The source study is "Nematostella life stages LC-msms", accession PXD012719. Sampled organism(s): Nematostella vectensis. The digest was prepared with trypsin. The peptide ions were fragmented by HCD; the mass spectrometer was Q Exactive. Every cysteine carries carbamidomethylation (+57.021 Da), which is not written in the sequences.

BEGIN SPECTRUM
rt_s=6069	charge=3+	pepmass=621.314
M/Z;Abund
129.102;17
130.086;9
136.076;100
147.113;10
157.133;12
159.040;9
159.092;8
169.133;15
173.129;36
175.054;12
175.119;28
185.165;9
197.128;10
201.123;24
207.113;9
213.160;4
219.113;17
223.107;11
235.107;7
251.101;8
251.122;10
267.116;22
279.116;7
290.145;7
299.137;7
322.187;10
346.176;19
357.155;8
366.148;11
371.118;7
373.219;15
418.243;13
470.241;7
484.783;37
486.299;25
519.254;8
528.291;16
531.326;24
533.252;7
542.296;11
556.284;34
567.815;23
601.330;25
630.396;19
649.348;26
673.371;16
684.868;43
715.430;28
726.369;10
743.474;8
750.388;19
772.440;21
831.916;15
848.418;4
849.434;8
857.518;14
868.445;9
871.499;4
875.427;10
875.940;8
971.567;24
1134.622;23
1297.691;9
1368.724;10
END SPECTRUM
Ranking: no reliable match